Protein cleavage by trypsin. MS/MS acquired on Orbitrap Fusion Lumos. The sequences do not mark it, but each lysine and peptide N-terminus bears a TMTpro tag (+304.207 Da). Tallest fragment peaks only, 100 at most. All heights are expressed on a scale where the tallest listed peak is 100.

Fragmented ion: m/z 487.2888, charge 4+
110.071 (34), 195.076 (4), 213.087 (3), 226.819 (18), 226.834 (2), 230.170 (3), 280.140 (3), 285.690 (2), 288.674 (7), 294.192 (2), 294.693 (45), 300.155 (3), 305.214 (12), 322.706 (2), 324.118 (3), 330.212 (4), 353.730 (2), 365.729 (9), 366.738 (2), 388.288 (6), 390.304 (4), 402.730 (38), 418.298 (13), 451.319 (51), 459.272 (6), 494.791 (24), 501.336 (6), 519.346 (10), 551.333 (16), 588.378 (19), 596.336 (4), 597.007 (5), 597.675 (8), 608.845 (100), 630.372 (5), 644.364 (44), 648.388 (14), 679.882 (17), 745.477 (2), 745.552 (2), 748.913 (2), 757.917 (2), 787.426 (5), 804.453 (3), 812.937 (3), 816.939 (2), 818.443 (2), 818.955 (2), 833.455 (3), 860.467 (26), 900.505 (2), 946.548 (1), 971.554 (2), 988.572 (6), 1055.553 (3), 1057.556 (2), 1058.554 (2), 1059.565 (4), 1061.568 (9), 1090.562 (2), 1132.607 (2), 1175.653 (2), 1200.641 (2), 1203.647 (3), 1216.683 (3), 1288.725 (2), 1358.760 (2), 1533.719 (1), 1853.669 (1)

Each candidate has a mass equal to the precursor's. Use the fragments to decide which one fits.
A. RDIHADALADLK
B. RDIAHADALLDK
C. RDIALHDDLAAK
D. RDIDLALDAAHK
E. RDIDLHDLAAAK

D, i.e. RDIDLALDAAHK.

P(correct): 99%
Fragment matches:
110.071 immonium H
280.140 int. AAH
288.674 b2^2
294.693 y2^2
300.155 int. DLA
305.214 whole tag
330.212 y3^2
365.729 y4^2
402.730 b4^2
451.319 y1
459.272 b5^2
494.791 b6^2
551.333 b7^2
588.378 y2
608.845 b8^2
644.364 b9^2
679.882 b10^2
787.426 b4-NH3
804.453 b4
900.505 b5-NH3
971.554 b6-NH3
988.572 b6
1216.683 b8
1358.760 b10